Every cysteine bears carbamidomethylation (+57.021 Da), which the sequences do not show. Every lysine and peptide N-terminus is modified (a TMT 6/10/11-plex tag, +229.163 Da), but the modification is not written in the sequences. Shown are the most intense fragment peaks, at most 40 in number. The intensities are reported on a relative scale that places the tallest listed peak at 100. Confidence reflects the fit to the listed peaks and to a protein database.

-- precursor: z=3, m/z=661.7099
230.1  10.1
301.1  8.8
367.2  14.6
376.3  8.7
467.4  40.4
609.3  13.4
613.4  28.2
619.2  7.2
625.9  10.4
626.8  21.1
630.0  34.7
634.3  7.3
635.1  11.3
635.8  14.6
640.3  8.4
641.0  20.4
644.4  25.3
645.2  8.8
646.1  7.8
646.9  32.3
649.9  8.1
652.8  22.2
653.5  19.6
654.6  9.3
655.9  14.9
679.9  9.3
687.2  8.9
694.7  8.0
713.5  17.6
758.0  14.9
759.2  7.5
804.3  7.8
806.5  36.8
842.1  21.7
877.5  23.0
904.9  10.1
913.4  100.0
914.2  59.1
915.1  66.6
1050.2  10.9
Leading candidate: AAWAEYEAEKK (very strong, 99%)
Monoisotopic mass: 1982.1082 Da
Error: -0.1 ppm
Explained intensity: 26%
Cleavages seen: 7 of 10
Protein match: Transcriptional regulator ATRX (Atrx, Q61687)
Species: Mus musculus
Neutral mass: 1982.108 Da
Order not fixed by the main ion series: A4-E5, Y6-E7, A8-E9
Matched peaks:
- 467.4: y4++
- 806.5: y9++
- 613.4: y6++
- 842.1: y10++
- 713.5: y8++
- 655.9: precursor-H2O+++
- 367.2: y2++
- 625.9: b9++
- 301.1: b1
- 376.3: y1
- 804.3: b10++

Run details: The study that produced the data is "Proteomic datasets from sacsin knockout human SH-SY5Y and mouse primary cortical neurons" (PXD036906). The sample originates from Mus musculus. The protein sample was treated with trypsin for digestion. The technique used to fragment the peptides was CID. MS2 resolution: low (0.5 m/z tolerance).